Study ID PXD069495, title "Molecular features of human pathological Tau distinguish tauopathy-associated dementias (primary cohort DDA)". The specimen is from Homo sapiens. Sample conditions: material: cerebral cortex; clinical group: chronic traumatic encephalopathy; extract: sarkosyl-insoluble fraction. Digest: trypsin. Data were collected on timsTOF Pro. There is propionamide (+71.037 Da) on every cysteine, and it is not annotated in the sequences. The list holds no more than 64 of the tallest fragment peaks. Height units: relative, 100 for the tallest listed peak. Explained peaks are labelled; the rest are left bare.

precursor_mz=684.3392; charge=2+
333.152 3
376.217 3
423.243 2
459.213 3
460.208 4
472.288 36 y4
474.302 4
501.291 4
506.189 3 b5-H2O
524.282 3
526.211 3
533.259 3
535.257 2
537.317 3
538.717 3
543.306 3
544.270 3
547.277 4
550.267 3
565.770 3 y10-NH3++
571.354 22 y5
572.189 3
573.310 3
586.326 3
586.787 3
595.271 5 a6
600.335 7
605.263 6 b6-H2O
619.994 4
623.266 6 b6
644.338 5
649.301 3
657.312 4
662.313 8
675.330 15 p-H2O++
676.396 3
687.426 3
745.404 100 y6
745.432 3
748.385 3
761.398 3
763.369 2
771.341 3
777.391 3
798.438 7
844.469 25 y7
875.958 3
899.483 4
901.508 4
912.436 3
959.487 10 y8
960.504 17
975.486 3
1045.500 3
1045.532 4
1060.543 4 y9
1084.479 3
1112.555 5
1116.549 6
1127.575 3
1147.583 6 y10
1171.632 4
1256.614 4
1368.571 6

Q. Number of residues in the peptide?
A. Length: 12 residues.

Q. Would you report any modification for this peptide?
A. No reportable modification.

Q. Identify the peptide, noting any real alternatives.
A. {"GYSTDVCVPISR": "99%"}

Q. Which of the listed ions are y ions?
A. y4, y5, y6, y7, y8, y9 and y10.